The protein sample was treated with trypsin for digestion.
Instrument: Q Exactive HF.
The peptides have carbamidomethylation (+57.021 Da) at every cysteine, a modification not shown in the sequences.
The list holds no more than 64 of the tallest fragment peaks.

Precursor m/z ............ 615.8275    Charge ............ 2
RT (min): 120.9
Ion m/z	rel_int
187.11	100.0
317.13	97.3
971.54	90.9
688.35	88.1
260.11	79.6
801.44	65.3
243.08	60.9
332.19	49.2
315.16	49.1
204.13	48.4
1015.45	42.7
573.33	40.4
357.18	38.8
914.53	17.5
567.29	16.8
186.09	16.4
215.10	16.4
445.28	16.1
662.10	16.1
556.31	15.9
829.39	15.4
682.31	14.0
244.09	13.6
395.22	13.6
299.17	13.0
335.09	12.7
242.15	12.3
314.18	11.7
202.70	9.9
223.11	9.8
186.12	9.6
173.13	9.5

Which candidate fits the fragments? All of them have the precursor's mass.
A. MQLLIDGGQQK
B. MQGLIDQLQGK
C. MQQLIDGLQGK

Result: B, MQGLIDQLQGK. Tally of matched b and y ions: 2 for A, 10 for B and 5 for C.

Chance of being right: 0.99
Identified fragments:
mz,ion
187.11,y2-NH3+
317.13,b3+
971.54,y9+
688.35,y6+
260.11,b2+
801.44,y7+
243.08,b2-NH3+
332.19,y3+
315.16,y3-NH3+
204.13,y2+
573.33,y5+
357.18,internal IDQ
914.53,y8+
186.09,internal QG
445.28,y4+
556.31,y5-NH3+
299.17,internal QGL
242.15,internal QL
314.18,y3-H2O+
186.12,y2-H2O+